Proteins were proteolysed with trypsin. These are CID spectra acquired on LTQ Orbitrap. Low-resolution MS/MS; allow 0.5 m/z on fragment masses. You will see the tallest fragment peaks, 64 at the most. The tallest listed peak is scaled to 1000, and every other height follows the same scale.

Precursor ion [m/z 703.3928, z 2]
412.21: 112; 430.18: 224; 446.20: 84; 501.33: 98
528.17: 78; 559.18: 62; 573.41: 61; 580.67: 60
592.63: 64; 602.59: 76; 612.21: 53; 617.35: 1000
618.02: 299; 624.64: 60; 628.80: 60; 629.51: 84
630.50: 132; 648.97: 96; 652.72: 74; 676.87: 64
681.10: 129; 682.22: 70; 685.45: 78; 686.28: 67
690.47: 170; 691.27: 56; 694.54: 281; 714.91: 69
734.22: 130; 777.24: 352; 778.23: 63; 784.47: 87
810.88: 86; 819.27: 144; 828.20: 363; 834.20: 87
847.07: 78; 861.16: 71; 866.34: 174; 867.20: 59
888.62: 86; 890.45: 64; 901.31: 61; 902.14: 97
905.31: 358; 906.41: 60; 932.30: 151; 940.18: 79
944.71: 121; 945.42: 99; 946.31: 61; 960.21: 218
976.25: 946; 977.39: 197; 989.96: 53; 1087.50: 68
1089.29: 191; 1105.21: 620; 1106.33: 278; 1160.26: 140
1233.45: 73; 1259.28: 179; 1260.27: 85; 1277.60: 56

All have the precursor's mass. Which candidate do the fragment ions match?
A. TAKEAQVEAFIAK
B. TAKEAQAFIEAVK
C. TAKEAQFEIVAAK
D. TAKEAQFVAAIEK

Option B. b and y ions with a match: 12 for A, 19 for B, 13 for C and 13 for D.

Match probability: 0.99
Peak annotations: 430.18 (b4), 446.20 (y4), 559.18 (y5), 617.35 (y11^2), 652.72 (y12^2), 777.24 (y7), 778.23 (y7 13C), 847.07 (b8), 905.31 (y8), 906.41 (y8 13C), 932.30 (a9), 960.21 (b9), 976.25 (y9), 977.39 (y9 13C), 1089.29 (b10), 1105.21 (y10), 1106.33 (y10 13C), 1160.26 (b11), 1233.45 (y11), 1259.28 (b12), 1260.27 (b12 13C)